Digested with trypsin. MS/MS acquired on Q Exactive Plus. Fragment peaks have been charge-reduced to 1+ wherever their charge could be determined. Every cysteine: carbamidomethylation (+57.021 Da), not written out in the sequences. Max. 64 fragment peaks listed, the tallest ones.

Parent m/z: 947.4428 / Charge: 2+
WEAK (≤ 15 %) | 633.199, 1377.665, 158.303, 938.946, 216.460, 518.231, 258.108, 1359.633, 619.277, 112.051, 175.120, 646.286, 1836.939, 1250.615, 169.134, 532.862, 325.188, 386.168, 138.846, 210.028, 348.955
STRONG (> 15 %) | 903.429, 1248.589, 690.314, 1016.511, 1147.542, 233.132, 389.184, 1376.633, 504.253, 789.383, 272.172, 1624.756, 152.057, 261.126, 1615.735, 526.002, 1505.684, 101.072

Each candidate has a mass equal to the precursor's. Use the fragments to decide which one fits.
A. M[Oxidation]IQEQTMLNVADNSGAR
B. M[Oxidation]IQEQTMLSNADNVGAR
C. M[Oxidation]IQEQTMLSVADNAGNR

Pick A, M[Oxidation]IQEQTMLNVADNSGAR. Series b and y, matched ions: 15 for A, 11 for B and 11 for C.

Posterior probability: 99%
Fragment ions: 903.429 [y9]; 1248.589 [y12]; 690.314 [y7]; 1016.511 [y10]; 1147.542 [y11]; 233.132 [a2]; 389.184 [b3]; 1376.633 [y13]; 504.253 [y5]; 789.383 [y8]; 261.126 [b2]; 1615.735 [y15-H2O]; 1505.684 [y14]; 101.072 [imm. Q]; 518.231 [b4]; 258.108 [internal QE]; 1359.633 [y13-NH3]; 619.277 [y6]; 175.120 [y1]; 646.286 [b5]; 325.188 [b3-CH4SO]; 386.168 [internal QEQ]